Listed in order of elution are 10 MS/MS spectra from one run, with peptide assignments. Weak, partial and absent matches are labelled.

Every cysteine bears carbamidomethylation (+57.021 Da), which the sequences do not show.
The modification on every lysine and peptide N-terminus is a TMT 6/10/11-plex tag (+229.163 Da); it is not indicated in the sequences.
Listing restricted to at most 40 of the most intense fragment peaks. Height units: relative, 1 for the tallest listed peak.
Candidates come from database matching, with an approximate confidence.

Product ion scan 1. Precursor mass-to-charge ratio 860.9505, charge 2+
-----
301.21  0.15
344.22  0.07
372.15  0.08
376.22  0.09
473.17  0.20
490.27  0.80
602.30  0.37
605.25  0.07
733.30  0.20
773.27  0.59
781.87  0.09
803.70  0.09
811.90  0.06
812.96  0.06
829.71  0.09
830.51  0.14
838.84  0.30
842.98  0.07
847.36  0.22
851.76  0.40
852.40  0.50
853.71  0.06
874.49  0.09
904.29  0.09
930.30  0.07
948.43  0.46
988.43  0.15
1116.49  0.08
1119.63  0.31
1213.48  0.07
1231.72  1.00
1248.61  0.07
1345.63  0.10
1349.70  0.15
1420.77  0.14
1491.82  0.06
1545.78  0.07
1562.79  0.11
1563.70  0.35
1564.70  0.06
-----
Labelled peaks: 376.22 -> y1 +K | 490.27 -> y2 +N | 605.25 -> y3 +D | 773.27 -> y5 +PA | 874.49 -> y6 +T | 988.43 -> y7 +N | 1119.63 -> y8 +M | 1248.61 -> y9 +E | 1349.70 -> y10 +T | 1420.77 -> y11 +A | 301.21 -> b1 +A | 372.15 -> b2 +A | 473.17 -> b3 +T | 602.30 -> b4 +E | 733.30 -> b5 +M | 847.36 -> b6 +N | 948.43 -> b7 +T | 1116.49 -> b9 +PA | 1231.72 -> b10 +D | 1345.63 -> b11 +N | 830.51 -> b6-NH3 | 930.30 -> b7-H2O | 1213.48 -> b10-H2O | 344.22 -> a2 | 852.40 -> precursor-H2O++
Call: AATEMNTPADNK
ID confidence: 99%
Not ruled out: none

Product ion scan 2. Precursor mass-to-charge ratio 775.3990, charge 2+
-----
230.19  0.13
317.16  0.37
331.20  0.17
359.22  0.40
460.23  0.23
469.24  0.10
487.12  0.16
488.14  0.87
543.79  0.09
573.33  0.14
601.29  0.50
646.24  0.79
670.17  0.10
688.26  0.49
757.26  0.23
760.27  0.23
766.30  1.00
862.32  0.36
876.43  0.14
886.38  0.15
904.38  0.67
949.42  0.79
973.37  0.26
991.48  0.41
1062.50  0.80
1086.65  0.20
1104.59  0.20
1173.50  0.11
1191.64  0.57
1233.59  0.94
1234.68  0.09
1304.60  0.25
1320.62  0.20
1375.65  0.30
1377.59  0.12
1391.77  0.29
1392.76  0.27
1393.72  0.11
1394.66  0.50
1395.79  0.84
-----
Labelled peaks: 317.16 -> y3 +AAR | 646.24 -> y6 +SLE | 862.32 -> y8 +SE | 949.42 -> y9 +S | 1062.50 -> y10 +L | 1191.64 -> y11 +Q(+0.98) | 359.22 -> b1 +E | 488.14 -> b2 +Q(+0.98) | 601.29 -> b3 +L | 688.26 -> b4 +S | 904.38 -> b6 +SE | 991.48 -> b7 +S | 1104.59 -> b8 +L | 1233.59 -> b9 +E | 1304.60 -> b10 +A | 1375.65 -> b11 +A | 1173.50 -> y11-H2O | 886.38 -> b6-H2O | 973.37 -> b7-H2O | 1086.65 -> b8-H2O | 331.20 -> a1 | 460.23 -> a2 | 573.33 -> a3 | 876.43 -> a6 | 757.26 -> y7-H2O or b5-H2O | 766.30 -> precursor-H2O++ | 1234.68 -> b9 M+1
Call: EQ(+0.98)LSSESLEAAR
ID confidence: 99%
Not ruled out: none

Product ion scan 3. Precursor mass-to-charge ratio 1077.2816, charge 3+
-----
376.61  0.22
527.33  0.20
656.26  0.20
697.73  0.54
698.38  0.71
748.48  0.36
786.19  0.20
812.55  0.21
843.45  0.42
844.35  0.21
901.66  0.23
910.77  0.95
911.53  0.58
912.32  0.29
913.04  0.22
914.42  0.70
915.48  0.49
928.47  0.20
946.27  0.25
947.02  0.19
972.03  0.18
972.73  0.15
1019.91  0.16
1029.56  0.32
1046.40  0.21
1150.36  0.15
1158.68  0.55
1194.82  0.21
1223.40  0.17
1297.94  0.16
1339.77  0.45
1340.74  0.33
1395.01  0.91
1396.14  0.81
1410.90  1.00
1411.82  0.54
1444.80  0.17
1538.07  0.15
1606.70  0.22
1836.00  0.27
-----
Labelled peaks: 376.61 -> y1 +K | 843.45 -> y6 | 1297.94 -> y8 +PK | 1395.01 -> y9 +P | 748.48 -> y10++ +T | 812.55 -> y11++ +Q | 910.77 -> y13++ +PV | 946.27 -> y14++ +A | 1046.40 -> y16++ +EA | 1158.68 -> y18++ +PQ | 1223.40 -> y19++ +E | 527.33 -> b3 +LLA | 656.26 -> b4 +E | 914.42 -> b6 +EE | 1339.77 -> b10 | 1410.90 -> b11 +A | 1606.70 -> b13 +PV | 1836.00 -> b15 +QT | 901.66 -> y13-H2O++ | 972.73 -> y15-H2O++ | 844.35 -> y6 M+1 | 915.48 -> b6 M+1 | 1340.74 -> b10 M+1 | 1396.14 -> y9 M+1 | 1411.82 -> b11 M+1
Call: LLAEEEPQEAAPVQTPPKPVAAEK
ID confidence: 99%
Not ruled out: none

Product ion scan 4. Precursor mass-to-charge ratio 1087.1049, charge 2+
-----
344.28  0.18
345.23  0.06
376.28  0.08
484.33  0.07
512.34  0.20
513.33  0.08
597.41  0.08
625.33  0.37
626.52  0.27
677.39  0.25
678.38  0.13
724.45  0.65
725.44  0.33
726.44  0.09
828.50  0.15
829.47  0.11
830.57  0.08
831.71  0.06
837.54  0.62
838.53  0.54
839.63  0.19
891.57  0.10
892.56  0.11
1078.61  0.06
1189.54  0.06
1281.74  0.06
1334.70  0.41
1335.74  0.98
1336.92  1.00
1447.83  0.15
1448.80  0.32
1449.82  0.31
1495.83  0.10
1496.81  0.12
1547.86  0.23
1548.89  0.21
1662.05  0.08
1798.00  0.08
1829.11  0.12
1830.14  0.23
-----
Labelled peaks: 376.28 -> y1 +K | 677.39 -> y4 +MAV | 891.57 -> y6 +VD | 1334.70 -> y10 | 1447.83 -> y11 +L | 344.28 -> b1 +N | 512.34 -> b3 +PA | 625.33 -> b4 +I | 724.45 -> b5 +V | 837.54 -> b6 +L | 484.33 -> a3 | 597.41 -> a4 | 513.33 -> b3 M+1 | 678.38 -> y4 M+1 | 725.44 -> b5 M+1
Call: NPAIVLPCADVDMAVK via the M+2 peak
ID confidence: 95%
Not ruled out: none

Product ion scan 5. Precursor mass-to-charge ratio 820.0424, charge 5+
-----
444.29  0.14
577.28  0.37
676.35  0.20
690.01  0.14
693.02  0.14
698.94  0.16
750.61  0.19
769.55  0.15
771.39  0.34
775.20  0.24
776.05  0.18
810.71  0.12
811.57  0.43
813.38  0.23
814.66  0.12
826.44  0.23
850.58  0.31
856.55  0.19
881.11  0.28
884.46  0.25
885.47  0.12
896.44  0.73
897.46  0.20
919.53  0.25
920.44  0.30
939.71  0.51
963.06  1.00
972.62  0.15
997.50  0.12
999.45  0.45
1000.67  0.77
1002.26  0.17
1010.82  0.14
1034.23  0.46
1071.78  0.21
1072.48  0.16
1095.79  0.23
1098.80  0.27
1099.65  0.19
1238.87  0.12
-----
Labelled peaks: 577.28 -> y5 | 676.35 -> y6 +V | 813.38 -> y7 +H | 884.46 -> y8 +A | 997.50 -> y9 +L | 1002.26 -> y19++ | 750.61 -> b5-H2O | 885.47 -> y8 M+1
Call: ARLTPDDIDVIEAHGTGTPLGDPIEVNALAHVFASPR via the M+2 peak
ID confidence: 55%
Not ruled out: ARLTPDDIDVIEAHGTGTPLGDPIEVN(+0.98)ALAHVFASPR via the M+1 peak (confidence 5%); none of these (confidence 40%)

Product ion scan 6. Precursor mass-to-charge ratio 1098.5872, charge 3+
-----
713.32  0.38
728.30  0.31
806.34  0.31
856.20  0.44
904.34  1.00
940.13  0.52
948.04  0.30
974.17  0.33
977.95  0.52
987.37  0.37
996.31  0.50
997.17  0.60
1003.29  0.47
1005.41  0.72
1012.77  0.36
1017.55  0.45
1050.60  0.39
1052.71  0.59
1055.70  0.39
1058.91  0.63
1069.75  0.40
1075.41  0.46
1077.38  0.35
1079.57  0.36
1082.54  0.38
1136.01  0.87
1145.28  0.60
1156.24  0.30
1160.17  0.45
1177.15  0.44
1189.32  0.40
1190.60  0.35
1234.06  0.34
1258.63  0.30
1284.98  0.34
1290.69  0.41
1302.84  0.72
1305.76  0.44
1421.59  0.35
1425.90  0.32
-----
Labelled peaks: 713.32 -> y7 | 1005.41 -> y9 +YE | 1189.32 -> y11 +LA | 1302.84 -> y12 +L | 1055.70 -> y19++ | 728.30 -> b5 | 996.31 -> b17++ | 1052.71 -> b18++ +L | 1290.69 -> b22++
Call: QAALDGGLIDELNSNHLLLAYEPEAAAVR via the M+1 peak
ID confidence: 85%
Not ruled out: none of these (confidence 15%)

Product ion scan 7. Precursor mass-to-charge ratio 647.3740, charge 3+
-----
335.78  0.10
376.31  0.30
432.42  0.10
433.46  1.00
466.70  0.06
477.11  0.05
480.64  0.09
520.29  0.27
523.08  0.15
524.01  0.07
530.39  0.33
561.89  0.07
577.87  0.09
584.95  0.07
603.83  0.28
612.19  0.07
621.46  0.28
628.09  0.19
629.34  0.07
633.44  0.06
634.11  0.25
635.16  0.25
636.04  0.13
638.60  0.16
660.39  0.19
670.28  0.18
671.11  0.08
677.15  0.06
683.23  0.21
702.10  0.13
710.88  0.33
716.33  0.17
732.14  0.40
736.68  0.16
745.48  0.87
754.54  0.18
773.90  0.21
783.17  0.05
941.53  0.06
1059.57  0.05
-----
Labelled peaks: 376.31 -> y1 +K | 433.46 -> y2 +G | 520.29 -> y3 +S | 621.46 -> y4 +T | 677.15 -> y10++ | 716.33 -> b4 | 480.64 -> b6++ +PF | 1059.57 -> b7 +V | 530.39 -> b7++ | 660.39 -> b9++ +FL | 710.88 -> b10++ +T | 754.54 -> b11++ +S | 783.17 -> b12++ +G | 432.42 -> y6-H2O++ | 702.10 -> b10-H2O++ | 745.48 -> b11-H2O++ | 773.90 -> b12-H2O++ | 603.83 -> b8++ or y9-H2O++
Call: NMLQPFVFLTSGK
ID confidence: 99%
Not ruled out: none

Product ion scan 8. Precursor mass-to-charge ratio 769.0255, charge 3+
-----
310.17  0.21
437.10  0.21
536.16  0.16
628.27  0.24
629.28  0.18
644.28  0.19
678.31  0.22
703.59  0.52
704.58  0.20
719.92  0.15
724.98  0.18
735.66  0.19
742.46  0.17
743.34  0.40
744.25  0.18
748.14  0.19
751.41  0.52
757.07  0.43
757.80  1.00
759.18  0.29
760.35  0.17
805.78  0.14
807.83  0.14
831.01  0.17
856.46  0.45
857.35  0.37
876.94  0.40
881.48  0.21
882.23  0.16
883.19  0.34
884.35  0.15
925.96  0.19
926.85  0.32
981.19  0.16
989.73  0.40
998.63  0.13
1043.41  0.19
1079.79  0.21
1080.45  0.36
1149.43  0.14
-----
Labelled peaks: 310.17 -> y2 +YQ | 644.28 -> b4 | 743.34 -> b5 +V | 856.46 -> b6 +I | 807.83 -> b13++ | 881.48 -> b14++ +F | 998.63 -> b16++ +SF | 1080.45 -> b17++ +Y | 989.73 -> b16-H2O++ | 744.25 -> b5 M+1
Call: EADVVIWDGGNNDFSFYQ
ID confidence: 60%
Not ruled out: none of these (confidence 40%)

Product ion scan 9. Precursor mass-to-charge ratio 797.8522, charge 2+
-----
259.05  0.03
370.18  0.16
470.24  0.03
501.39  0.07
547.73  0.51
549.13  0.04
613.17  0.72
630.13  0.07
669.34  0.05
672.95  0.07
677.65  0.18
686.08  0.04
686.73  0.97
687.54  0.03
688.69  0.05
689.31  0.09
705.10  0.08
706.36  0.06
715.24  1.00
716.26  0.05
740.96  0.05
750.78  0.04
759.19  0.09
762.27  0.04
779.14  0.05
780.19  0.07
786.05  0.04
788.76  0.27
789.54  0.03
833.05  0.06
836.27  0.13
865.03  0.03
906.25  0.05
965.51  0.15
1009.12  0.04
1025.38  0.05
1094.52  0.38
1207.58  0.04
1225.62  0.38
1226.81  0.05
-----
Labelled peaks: 370.18 -> y3 +FGF | 501.39 -> y4 +M | 630.13 -> y5 +E | 759.19 -> y6 +E | 906.25 -> y7 +F | 689.31 -> b5 | 836.27 -> b6 +F | 965.51 -> b7 +E | 1094.52 -> b8 +E | 1225.62 -> b9 +M | 1207.58 -> b9-H2O | 259.05 -> a1 | 788.76 -> precursor-H2O++ | 1226.81 -> b9 M+1
Call: GDESAFEEMFGF
ID confidence: 90%
Not ruled out: none

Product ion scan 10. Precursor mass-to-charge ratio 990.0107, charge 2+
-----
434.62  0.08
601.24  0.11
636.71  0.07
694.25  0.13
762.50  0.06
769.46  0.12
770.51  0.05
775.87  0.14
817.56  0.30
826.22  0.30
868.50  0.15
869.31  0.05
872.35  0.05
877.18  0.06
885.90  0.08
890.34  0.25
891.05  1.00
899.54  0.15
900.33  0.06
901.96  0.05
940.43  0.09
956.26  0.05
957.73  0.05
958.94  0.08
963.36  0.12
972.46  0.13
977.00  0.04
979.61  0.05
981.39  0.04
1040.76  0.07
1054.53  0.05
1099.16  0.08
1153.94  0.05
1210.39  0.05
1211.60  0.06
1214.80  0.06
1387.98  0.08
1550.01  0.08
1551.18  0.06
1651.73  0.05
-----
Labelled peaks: 769.46 -> b6 | 868.50 -> b7 +V | 1550.01 -> b13 | 770.51 -> b6 M+1 | 869.31 -> b7 M+1 | 1551.18 -> b13 M+1
Call: VAAANIVANFADYTFY
ID confidence: 90%
Not ruled out: none

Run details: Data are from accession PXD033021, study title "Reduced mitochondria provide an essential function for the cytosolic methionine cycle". Sample organism: Paratrimastix pyriformis. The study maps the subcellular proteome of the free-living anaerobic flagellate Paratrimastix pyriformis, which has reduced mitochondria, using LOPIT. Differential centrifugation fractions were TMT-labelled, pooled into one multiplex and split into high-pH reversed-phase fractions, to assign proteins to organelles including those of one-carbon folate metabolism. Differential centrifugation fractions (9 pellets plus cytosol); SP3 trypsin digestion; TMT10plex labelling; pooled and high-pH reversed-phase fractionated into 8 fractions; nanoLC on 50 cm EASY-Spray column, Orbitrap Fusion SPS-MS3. Conditions of this sample: material: cells; tmt channels: differential centrifugation subcellular fractions (LOPIT). Proteolysis was carried out with trypsin. Measured on Orbitrap Fusion (CID). Low-resolution MS/MS; allow 0.5 m/z on fragment masses.